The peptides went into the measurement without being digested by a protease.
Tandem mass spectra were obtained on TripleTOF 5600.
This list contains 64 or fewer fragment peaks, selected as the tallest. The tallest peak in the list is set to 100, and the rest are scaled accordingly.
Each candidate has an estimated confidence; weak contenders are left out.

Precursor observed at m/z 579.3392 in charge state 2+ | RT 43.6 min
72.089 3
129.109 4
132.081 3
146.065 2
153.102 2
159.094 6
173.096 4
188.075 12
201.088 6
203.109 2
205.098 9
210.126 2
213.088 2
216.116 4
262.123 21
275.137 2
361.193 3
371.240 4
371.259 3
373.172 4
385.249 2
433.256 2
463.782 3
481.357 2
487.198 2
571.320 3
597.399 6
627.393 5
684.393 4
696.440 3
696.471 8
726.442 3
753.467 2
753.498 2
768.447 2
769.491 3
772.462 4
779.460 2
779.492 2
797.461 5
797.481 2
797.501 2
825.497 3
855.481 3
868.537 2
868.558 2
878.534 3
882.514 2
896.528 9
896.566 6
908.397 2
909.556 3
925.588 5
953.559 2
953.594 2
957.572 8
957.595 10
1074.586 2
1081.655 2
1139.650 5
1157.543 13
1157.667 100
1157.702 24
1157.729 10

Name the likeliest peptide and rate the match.
AEGKKLGLVGW (0.99)

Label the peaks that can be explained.
y1 205.10, y2 262.12, y3 361.19, y7 772.46, y9 957.60, b2 201.09, b6 627.39, b7 684.39, b8 797.48, b9 896.57, b10 953.59, b8-18 779.49, b9-18 878.53, a2 173.10, a10 925.59, imm(W) 159.09

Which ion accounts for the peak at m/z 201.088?
The peak at m/z 201.088 belongs to b2, i.e. the first 2 residues (AE), charge 1+.